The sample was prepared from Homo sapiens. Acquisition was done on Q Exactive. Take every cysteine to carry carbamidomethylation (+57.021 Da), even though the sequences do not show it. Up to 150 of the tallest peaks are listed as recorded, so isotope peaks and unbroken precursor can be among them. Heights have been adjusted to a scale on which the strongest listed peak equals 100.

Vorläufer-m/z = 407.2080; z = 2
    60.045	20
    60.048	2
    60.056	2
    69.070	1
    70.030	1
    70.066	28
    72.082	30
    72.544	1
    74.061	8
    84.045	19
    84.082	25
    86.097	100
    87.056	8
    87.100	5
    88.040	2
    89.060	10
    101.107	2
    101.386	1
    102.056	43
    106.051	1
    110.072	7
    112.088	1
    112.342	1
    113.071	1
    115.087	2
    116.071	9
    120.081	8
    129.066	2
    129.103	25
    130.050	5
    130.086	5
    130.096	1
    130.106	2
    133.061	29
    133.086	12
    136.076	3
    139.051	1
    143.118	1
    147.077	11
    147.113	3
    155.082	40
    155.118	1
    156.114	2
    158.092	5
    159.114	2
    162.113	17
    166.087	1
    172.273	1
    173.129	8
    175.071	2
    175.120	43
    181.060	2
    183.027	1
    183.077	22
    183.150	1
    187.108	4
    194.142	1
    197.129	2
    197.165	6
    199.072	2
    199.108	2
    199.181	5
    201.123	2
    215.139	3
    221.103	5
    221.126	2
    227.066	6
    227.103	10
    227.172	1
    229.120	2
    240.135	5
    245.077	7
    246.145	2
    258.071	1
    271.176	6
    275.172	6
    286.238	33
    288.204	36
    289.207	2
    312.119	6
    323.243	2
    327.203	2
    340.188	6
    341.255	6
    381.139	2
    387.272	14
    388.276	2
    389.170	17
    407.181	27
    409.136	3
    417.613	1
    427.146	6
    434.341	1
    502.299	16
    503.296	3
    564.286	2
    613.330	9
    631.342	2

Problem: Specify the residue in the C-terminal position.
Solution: Arginine, R.

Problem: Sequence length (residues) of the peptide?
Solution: The peptide is 7 residues long.

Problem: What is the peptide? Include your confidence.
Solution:
1) [Gln->pyro-Glu]-QAEDVIR - 0.99

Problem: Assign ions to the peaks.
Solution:
- immonium V, 72.082
- a1, 84.045
- immonium L/I, 86.097
- immonium L/I iso1, 87.100
- immonium D, 88.040
- immonium E, 102.056
- immonium R-NH3, 112.088
- a2, 155.082
- y1-NH3, 158.092
- y1, 175.120
- b2, 183.077
- ED-H2O internal, 227.066
- ED internal, 245.077
- y2-NH3, 271.176
- y2, 288.204
- y2 iso1, 289.207
- b3, 312.119
- y3, 387.272
- y3 iso1, 388.276
- b4-H2O, 409.136
- b4, 427.146
- y4, 502.299
- y4 iso1, 503.296
- y5-H2O, 613.330
- y5, 631.342

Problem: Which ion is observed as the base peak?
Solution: The m/z 86.097 peak is immonium L/I, meaning the immonium ion of leucine or isoleucine.